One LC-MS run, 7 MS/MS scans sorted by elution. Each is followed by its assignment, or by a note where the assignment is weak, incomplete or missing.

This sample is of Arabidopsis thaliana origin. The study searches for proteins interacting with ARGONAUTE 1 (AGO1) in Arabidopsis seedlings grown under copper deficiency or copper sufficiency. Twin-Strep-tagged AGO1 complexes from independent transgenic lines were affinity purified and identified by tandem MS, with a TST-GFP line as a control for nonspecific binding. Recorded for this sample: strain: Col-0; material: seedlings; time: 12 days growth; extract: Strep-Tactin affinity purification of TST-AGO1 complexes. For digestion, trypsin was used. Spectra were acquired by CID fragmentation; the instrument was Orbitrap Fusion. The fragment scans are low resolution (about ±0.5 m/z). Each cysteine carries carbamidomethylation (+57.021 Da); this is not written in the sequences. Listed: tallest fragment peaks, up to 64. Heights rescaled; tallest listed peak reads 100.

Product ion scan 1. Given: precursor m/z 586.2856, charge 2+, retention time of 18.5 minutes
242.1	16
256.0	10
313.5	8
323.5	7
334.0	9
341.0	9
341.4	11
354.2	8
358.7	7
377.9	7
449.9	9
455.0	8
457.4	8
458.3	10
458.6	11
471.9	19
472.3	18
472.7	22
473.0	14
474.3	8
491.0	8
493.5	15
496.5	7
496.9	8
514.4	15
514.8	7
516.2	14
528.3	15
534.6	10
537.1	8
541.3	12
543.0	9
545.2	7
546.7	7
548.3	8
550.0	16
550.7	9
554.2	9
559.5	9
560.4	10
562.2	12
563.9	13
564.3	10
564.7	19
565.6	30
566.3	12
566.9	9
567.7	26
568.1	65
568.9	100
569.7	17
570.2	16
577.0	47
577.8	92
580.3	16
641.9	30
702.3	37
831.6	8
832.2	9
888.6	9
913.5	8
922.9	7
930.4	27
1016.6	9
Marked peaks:
- 528.3: y4
- 702.3: y6
- 930.4: y8
- 242.1: b2
- 341.4: b3
- 888.6: b8
- 1016.6: b9
- 913.5: y8-NH3
- 577.0: precursor-H2O++
Peptide call: IKVESSDEQH - 99%
Molecular formula: C48H78N14O20; Bond coverage: 6 of 9

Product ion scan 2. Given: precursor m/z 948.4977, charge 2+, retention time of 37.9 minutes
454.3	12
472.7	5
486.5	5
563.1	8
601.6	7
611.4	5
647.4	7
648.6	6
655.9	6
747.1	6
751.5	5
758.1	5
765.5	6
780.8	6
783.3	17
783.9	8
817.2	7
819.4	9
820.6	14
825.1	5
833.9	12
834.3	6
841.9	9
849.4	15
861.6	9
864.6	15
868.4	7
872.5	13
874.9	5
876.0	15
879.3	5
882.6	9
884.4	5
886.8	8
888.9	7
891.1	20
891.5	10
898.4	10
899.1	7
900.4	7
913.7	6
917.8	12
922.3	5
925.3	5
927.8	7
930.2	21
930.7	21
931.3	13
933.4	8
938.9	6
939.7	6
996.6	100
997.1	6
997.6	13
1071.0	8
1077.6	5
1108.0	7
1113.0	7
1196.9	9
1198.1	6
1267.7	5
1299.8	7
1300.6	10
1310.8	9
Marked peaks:
- 996.6: y9
- 1196.9: y11
- 486.5: b5
- 861.6: b17++
- 1077.6: y10-H2O
- 783.3: b8-H2O
- 882.6: b9-H2O or y8-NH3
- 939.7: precursor-H2O++
- 1198.1: y11 isotope
Peptide call: EAEVGTLTVPTHSSQIAR - 90%
Molecular formula: C80H134N24O29; Bond coverage: 4 of 17

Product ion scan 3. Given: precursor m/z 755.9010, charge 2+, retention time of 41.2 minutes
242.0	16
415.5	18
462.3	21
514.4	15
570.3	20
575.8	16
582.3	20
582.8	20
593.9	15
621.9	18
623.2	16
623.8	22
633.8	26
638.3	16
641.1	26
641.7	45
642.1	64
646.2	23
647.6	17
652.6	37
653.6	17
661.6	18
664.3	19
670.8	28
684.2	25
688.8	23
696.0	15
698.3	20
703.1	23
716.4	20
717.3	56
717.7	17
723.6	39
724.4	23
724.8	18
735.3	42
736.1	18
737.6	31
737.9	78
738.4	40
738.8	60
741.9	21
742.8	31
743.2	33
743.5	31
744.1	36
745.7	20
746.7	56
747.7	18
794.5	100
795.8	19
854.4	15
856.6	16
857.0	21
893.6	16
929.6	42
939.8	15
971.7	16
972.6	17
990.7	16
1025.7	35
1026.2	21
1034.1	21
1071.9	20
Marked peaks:
- 582.3: y5
- 794.5: y7
- 893.6: y8
- 717.3: b7
- 929.6: b9
- 462.3: a5
- 746.7: precursor-H2O++
Peptide call: AIASFKVPDYNSAK - 90%
Molecular formula: C69H107N17O21; Bond coverage: 3 of 13

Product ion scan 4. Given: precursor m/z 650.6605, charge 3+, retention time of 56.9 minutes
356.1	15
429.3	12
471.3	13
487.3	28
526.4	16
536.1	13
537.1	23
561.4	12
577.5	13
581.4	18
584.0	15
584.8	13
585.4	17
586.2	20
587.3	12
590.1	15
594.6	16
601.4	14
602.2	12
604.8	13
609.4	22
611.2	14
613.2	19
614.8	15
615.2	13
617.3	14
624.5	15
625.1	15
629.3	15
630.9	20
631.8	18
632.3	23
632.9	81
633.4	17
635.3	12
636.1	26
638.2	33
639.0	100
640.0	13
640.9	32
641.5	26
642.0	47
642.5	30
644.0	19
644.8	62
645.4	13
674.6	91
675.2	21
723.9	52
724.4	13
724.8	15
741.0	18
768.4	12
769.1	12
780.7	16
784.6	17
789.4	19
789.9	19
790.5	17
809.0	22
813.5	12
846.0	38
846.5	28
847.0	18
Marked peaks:
- 723.9: y12++
- 780.7: y13++ or b13++
- 846.0: y14++ or b14++
- 644.8: precursor-H2O+++
Peptide call: MKMLDEVFVYM[Oxidation]GVMLK - 55%; MKMLDEVFVYMGVM[Oxidation]LK - 30%
These differ only in where the modification sits.

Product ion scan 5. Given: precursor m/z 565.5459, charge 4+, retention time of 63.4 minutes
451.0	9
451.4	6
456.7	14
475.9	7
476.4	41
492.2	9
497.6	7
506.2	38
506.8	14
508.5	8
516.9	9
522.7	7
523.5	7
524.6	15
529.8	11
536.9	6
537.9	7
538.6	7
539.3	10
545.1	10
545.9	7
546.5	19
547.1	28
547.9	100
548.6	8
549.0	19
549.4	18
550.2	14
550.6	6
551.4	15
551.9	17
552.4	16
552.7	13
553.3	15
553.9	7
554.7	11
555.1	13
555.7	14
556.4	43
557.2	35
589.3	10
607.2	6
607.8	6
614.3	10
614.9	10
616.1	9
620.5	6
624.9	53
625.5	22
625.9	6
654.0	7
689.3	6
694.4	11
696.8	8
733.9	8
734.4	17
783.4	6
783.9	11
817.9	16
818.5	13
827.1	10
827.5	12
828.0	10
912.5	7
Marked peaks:
- 476.4: y4
- 607.2: y5
- 694.4: y6
- 624.9: y11++
- 506.2: b10++
- 620.5: b12++
- 733.9: b14++
- 783.4: b15++
- 827.1: b16++
- 456.7: b9++ or b13+++
Peptide call: SGNRAPVDDVIDKVVSMGFPR - 90%
Molecular formula: C97H159N29O31S; Bond coverage: 6 of 20

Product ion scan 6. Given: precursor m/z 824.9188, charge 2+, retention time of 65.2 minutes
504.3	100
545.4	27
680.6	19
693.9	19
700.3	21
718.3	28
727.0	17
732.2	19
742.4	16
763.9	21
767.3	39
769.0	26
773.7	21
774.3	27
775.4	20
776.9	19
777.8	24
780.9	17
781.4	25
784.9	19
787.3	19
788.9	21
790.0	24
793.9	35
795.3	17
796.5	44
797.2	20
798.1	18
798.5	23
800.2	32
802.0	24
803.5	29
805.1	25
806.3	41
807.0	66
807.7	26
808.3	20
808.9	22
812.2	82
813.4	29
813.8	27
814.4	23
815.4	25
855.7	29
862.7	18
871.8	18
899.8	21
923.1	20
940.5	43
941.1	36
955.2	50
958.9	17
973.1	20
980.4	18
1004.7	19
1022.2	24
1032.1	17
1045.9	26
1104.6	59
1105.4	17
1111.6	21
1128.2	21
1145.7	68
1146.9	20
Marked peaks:
- 504.3: y4
- 718.3: y6
- 1104.6: y10
- 545.4: b5
- 1145.7: b11
- 1146.9: b11 isotope
Peptide call: NVFAIGDITDVPEMK - 60%

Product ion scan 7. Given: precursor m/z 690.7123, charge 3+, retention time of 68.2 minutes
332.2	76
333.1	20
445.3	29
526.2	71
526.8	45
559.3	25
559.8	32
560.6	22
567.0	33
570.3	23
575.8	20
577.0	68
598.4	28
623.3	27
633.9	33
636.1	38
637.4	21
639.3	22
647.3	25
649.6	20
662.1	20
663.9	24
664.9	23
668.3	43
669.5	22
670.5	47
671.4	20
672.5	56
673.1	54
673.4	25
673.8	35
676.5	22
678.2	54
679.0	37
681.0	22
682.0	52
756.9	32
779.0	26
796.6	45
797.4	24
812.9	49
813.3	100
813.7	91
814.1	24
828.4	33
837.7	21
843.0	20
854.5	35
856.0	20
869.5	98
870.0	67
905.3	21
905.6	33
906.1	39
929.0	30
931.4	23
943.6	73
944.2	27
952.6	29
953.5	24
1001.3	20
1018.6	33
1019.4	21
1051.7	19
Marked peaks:
- 332.2: y3
- 445.3: y4
- 931.4: y8
- 1018.6: y9
- 559.8: y10++
- 637.4: y12++
- 598.4: b6
- 796.6: b8
- 952.6: b10
- 1051.7: b11
- 526.2: b11++
- 813.3: b16++
- 869.5: b17++
- 905.3: b18++
- 570.3: b12++ or a6
- 797.4: b8 isotope
- 1019.4: y9 isotope
Peptide call: ALGDQLVVGVVSDEEIIANK picked at isotope +1 - 90%
Molecular formula: C90H153N23O32; Bond coverage: 8 of 19